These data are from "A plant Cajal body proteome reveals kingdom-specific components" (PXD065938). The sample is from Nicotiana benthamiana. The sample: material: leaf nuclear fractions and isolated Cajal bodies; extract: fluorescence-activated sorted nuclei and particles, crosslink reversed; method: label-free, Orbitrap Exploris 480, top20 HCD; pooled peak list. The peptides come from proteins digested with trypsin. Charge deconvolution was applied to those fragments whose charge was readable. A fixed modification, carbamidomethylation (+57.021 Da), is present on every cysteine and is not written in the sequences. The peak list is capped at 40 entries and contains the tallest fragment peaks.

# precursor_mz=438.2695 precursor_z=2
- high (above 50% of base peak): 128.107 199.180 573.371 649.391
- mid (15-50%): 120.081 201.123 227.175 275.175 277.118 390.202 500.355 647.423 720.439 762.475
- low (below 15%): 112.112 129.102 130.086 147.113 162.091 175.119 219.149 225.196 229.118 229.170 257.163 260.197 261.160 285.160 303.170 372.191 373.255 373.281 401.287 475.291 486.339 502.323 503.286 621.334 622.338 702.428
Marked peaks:
175.119: y1 +R
373.255: y3 +VV
486.339: y4 +I
573.371: y5 +S
720.439: y6 +F
303.170: b2 +(ac)-LF
390.202: b3 +S
503.286: b4 +I
257.163: y2-NH3
702.428: y6-H2O
285.160: b2-H2O
372.191: b3-H2O
128.107: a1
275.175: a2
475.291: a4
201.123: internal SI
120.081: Imm-F
ID: (ac)-LFSIVVR
Match confidence: 0.85
PTMs: acetylation on the N-terminus; Calculated mass: 874.5276 Da; Precursor error: -3.6 ppm; Explained intensity: 52%; Bonds covered: 5 of 6; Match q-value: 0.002; Order not fixed by the main ion series: none